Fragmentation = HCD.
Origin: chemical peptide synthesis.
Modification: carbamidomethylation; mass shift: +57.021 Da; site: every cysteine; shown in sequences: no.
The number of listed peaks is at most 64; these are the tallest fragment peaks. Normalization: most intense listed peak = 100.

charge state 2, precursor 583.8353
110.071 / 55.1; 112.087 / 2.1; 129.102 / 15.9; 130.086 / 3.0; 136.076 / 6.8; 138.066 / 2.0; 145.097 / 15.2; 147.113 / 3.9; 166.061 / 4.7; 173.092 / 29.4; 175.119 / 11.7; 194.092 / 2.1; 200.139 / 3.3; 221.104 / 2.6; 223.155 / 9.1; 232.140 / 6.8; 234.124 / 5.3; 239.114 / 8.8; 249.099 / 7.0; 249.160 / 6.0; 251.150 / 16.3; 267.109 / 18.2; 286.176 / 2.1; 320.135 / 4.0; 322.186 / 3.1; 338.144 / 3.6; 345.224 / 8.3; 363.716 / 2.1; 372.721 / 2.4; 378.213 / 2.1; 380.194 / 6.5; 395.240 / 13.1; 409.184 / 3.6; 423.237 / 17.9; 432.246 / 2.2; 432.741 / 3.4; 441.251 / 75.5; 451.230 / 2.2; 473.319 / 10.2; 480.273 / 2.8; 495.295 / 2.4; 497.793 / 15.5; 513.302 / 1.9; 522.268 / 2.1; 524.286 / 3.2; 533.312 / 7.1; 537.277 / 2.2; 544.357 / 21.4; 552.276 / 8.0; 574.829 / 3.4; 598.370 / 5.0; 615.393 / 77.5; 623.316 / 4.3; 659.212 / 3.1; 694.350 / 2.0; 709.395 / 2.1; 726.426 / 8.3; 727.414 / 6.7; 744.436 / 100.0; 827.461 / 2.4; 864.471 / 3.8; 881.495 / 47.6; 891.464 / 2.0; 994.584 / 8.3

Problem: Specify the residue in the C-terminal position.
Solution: It is arginine (R).

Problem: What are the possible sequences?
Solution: TALHEAAKLGR, 99%

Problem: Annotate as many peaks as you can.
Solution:
m/z 175.119: y1+
m/z 232.140: y2+
m/z 345.224: y3+
m/z 473.319: y4+
m/z 544.357: y5+
m/z 615.393: y6+
m/z 744.436: y7+
m/z 372.721: y7++
m/z 881.495: y8+
m/z 441.251: y8++
m/z 994.584: y9+
m/z 497.793: y9++
m/z 533.312: y10++
m/z 173.092: b2+
m/z 286.176: b3+
m/z 423.237: b4+
m/z 552.276: b5+
m/z 623.316: b6+
m/z 694.350: b7+
m/z 598.370: y6-NH3+
m/z 726.426: y7-H2O+
m/z 727.414: y7-NH3+
m/z 363.716: y7-H2O++
m/z 864.471: y8-NH3+
m/z 432.246: y8-H2O++
m/z 432.741: y8-NH3++
m/z 145.097: a2+
m/z 395.240: a4+
m/z 524.286: a5+
m/z 574.829: parent-H2O++
m/z 200.139: AK internal
m/z 223.155: LH-CO internal
m/z 239.114: HE-CO internal
m/z 249.099: HE-H2O internal
m/z 251.150: LH internal
m/z 267.109: HE internal
m/z 320.135: HEA-H2O internal
m/z 322.186: ALH internal
m/z 338.144: HEA internal
m/z 380.194: LHE internal
m/z 409.184: HEAA internal
m/z 451.230: ALHE internal
m/z 110.071: H immonium
m/z 112.087: R-NH3 immonium

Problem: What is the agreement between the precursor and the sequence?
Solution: The calculated m/z comes out at 583.8357, for an error of -0.6 ppm.